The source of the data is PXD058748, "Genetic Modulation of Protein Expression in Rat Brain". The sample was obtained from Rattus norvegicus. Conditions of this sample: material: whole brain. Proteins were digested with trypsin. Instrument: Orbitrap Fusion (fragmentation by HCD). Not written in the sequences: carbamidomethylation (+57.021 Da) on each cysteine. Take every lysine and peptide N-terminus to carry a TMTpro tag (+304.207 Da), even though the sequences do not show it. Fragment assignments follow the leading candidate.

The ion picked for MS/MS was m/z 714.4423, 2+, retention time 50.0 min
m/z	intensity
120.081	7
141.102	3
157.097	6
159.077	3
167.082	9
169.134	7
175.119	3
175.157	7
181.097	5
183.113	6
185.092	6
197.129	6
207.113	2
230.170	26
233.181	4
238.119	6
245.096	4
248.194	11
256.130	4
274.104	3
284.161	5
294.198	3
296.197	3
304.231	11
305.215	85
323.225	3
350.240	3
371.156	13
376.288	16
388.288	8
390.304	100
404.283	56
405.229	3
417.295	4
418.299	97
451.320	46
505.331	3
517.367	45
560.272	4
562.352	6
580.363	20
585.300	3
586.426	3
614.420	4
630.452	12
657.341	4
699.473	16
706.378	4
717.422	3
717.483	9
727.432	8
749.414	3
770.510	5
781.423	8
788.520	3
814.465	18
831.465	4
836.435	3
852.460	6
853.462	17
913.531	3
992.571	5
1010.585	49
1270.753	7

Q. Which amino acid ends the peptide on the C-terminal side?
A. Lysine, written K.

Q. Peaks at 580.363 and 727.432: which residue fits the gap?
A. Delta = 147.069; match: phenylalanine (F) (residue mass 147.068).

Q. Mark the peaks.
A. 120.081 immonium F | 169.134 int. PV-CO | 197.129 int. PV | 284.161 int. PVS | 305.215 tag ion | 390.304 a1 | 418.299 b1 | 451.320 y1 | 560.272 int. PVSFE | 562.352 y2-H2O | 580.363 y2 | 586.426 a3 | 614.420 b3 | 727.432 y3 | 814.465 y4 | 913.531 y5 | 992.571 y6-H2O | 1010.585 y6

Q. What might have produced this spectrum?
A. IPVSFEK
Confidence: very high, 98%
Lower-ranked matches: none found

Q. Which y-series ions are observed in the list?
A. y1, y2, y3, y4, y5 and y6.

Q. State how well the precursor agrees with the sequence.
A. The calculated value is m/z 714.4413, and the resulting error is +1.4 ppm.

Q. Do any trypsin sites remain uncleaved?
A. No, none.